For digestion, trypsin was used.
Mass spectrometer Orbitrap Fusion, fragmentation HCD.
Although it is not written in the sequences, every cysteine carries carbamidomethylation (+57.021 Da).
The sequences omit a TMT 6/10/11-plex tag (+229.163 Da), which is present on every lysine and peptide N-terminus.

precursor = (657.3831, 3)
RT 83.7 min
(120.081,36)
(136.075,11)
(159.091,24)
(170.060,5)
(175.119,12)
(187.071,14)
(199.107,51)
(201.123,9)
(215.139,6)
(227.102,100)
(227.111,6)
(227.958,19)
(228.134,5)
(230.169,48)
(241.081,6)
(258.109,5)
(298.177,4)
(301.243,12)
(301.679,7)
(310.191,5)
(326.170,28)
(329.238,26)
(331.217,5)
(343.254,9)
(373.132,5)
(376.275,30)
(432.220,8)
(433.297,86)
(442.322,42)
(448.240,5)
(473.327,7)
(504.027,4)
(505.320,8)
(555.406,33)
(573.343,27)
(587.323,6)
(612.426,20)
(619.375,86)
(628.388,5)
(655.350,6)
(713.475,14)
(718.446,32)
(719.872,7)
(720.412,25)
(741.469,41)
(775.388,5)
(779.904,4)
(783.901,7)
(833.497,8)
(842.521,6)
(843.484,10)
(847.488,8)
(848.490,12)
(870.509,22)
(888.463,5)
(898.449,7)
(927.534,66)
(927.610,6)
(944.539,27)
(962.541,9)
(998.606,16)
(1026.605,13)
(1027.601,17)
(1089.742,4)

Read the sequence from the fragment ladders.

The precursor has m/z 657.3831 and charge 3+, which gives a neutral mass of 1969.127 Da.

y series read C-terminus first; origin at water plus a proton (19.018):
y1 376.275: +357.257 = K(+229.16)
y2 433.297: +57.022 = G
y3 619.375: +186.078 = W
y4 718.446: +99.071 = V
y5 847.488: +129.042 = E
y6 944.539: +97.051 = P
The whole peptide (MH+) lies 1025.60 above the last y ion, matching a gap, not read here

For the b series, read from the N-terminus and start from a proton (1.007):
b1 329.238: +328.231 = V with the terminal +229.16
b2 442.322: +113.084 = L/I
b3 555.406: +113.084 = L/I
b4 612.426: +57.020 = G
b5 741.469: +129.043 = E
b6 870.509: +129.040 = E
b7 927.534: +57.025 = G
b8 1026.605: +99.071 = V

VLIGEEGVPEVWGK is the matched peptide, and its calculated mass is 1969.129 Da. Caveat: nothing in these steps tells L from I.

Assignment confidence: very high
Peaks accounted for:
y1: 376.275
y2: 433.297
y3: 619.375
y3²⁺: 310.191
y4: 718.446
y5: 847.488
y6: 944.539
b1: 329.238
b2: 442.322
b3: 555.406
b4: 612.426
b5: 741.469
b6: 870.509
b7: 927.534
b8: 1026.605
y3-NH3²⁺: 301.679
a1: 301.243
a5: 713.475
a6: 842.521
a8: 998.606
int. GE: 187.071
int. PE-CO: 199.107
int. PE: 227.102
int. VPE: 326.170
int. GEEG: 373.132
immonium W: 159.091
intact tag: 230.169
b8 13C: 1027.601